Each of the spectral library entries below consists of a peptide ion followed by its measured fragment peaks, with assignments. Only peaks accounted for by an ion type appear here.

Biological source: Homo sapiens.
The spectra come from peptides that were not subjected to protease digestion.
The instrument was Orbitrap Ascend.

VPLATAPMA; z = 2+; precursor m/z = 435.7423
169.1338 = 25 (a2)
183.1494 = 58 (int(PL-CO))
197.1288 = 30 (b2)
201.1058 = 59 (int(PM-CO))
211.1442 = 54 (int(PL))
221.0952 = 58 (y2)
229.0999 = 38 (int(PM))
282.1815 = 169 (int(PLA))
318.1490 = 74 (y3)
353.2540 = 24 (a4)
381.2493 = 51 (b4)
383.2288 = 60 (int(PLAT))
454.2663 = 235 (int(PLATA))
464.2867 = 83 (b5-H2O)
482.2976 = 56 (b5)
525.3410 = 101 (a6)
535.3245 = 464 (b6-H2O)
553.3350 = 999 (b6)
632.3773 = 29 (b7-H2O)
650.3884 = 66 (b7)
781.4299 = 71 (b8)
Confidence in the match: high, 98%

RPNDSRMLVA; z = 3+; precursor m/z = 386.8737
189.1235 = 24 (y2)
244.1401 = 15 (int(SR))
254.1615 = 42 (b2)
375.1815 = 18 (int(SRM))
466.2057 = 17 (b4-NH3)
476.7405 = 17 (b8-H2O^2)
483.2313 = 224 (b4)
488.2657 = 41 (int(SRML))
570.2665 = 27 (b5)
698.3704 = 39 (a6)
709.3388 = 86 (b6-NH3)
726.3641 = 730 (b6)
829.4097 = 267 (a7)
840.3821 = 38 (b7-NH3)
857.4050 = 580 (b7)
942.4939 = 956 (a8)
953.4658 = 56 (b8-NH3)
970.4935 = 999 (b8)
1041.5631 = 571 (a9)
1069.5574 = 206 (b9)
Confidence in the match: high, 99%

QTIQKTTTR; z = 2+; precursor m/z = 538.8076
175.1193 = 44 (y1)
212.1034 = 60 (b2-H2O)
230.1140 = 42 (b2)
325.1877 = 33 (b3-H2O)
343.1982 = 30 (b3)
358.7067 = 24 (y6-H2O^2)
377.2150 = 59 (y3)
478.2628 = 196 (y4)
606.3580 = 232 (y5)
717.3906 = 90 (y6-NH3)
734.4169 = 302 (y6)
847.5013 = 354 (y7)
930.5408 = 23 (y8-H2O)
948.5500 = 119 (y8)
1076.6069 = 999 (precursor)
Confidence in the match: high, 99%

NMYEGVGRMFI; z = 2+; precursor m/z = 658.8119
120.0809 = 128 (imm(F))
132.1023 = 49 (y1)
136.0759 = 228 (imm(Y))
218.0961 = 243 (a2)
246.0916 = 143 (b2)
279.1706 = 46 (y2)
409.1546 = 176 (b3)
623.3372 = 288 (y5)
722.4057 = 59 (y6)
779.4234 = 737 (y7)
908.4672 = 675 (y8)
1071.5304 = 999 (y9)
Confidence in the match: high, 99%

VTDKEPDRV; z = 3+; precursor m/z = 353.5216
173.1286 = 63 (a2)
274.1874 = 202 (y2)
298.1408 = 107 (b3-H2O)
372.2086 = 75 (y6^2)
389.2155 = 126 (y3)
474.2214 = 124 (int(TDKE))
486.2673 = 999 (y4)
597.2980 = 74 (y5-H2O)
615.3105 = 452 (y5)
743.4053 = 159 (y6)
941.4686 = 238 (b8)
Confidence in the match: high, 99%